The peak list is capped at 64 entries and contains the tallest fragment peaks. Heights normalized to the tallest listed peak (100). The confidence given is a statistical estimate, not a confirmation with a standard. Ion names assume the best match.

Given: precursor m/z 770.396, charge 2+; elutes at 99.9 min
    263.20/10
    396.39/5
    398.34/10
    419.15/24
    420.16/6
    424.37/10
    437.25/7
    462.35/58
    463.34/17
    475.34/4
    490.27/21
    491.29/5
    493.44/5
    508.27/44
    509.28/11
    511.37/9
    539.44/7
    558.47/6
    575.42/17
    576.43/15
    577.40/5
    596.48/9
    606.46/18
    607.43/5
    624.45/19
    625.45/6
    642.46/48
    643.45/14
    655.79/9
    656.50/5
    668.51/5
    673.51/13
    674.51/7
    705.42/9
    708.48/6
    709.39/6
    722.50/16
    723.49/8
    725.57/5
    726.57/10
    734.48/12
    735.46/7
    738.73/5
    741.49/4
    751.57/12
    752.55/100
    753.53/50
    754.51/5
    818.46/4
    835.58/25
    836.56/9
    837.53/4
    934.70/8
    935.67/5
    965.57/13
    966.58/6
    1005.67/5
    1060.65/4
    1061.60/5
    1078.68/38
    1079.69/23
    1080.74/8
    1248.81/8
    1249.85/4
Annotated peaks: 462.35 = y4, 575.42 = y5 +I, 722.50 = y6 +F, 835.58 = y7 +L, 934.70 = y8 +V, 1005.67 = y9 +A, 1248.81 = y11 +DQ, 606.46 = b5, 705.42 = b6 +V, 818.46 = b7 +L, 965.57 = b8 +F, 1078.68 = b9 +I, 558.47 = y5-NH3, 1060.65 = b9-H2O, 1061.60 = b9-NH3, 463.34 = y4 M+1, 607.43 = b5 M+1, 723.49 = y6 M+1, 836.56 = y7 M+1, 935.67 = y8 M+1, 966.58 = b8 M+1, 1079.69 = b9 M+1, 1249.85 = y11 M+1
Candidate sequences: {"YQDQAVLFIPAM[Oxidation]K": "almost certain"}
Molecular formula: C71H110N16O20S
Calculated monoisotopic mass: 1538.7803 Da
Explained intensity: 36%
Cleavages seen: 7 of 12
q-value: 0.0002
Source protein: Platelet glycoprotein VI (GP6, Q9HCN6)
Species: Homo sapiens
Order not fixed by the main ion series: Y1-Q2, D3-Q4, P10-K13

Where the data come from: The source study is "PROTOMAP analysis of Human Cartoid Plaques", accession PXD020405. Biological source: Homo sapiens. Recorded for this sample: material: carotid atherosclerotic plaque tissue; clinical group: carotid atherosclerosis; method: SDS-PAGE in-gel tryptic digest, label-free LC-MS/MS; fraction: gel band 11. Digested with trypsin. Note that fragmentation was by CID. Fragment masses are of low resolution, good to about 0.5 m/z.